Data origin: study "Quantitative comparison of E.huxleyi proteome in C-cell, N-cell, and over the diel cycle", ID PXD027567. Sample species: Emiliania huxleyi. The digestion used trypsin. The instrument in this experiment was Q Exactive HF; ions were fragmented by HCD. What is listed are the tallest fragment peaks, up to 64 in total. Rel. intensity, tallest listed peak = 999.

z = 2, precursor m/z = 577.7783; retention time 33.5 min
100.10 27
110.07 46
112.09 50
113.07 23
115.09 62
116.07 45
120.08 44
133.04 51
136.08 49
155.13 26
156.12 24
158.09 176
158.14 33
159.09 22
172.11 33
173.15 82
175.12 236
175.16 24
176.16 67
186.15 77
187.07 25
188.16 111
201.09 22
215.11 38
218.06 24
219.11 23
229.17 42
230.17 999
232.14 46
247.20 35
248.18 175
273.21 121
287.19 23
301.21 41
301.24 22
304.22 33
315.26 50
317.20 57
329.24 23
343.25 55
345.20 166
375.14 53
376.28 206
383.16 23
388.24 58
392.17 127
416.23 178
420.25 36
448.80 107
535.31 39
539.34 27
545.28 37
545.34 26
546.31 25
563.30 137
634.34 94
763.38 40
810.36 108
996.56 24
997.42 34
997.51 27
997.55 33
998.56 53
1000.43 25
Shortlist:
1. (tmt)-DAFAEC(cam)GR 0.99
Mods: a TMT 6/10/11-plex tag on the N-terminus and carbamidomethylation on C6 | Formula: C45[13C]4H76N13[15N]O16S | Mass error: +2.7 ppm | Share of listed intensity explained: 56% | Backbone bonds with an ion: 7 of 7 | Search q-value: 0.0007 | Neutral mass: 1153.542 Da | Order not fixed by the main ion series: none
Annotation: 112.09 [imm. R-NH3], 120.08 [imm. F], 133.04 [imm. C(cam)], 158.09 [y1-NH3+], 175.12 [y1+], 215.11 [y2-NH3+], 230.17 [tag ion], 232.14 [y2+], 317.20 [a1+], 345.20 [b1+], 375.14 [y3-NH3+], 388.24 [a2+], 392.17 [y3+], 416.23 [b2+], 535.31 [a3+], 563.30 [b3+], 634.34 [b4+], 763.38 [b5+], 810.36 [y7+]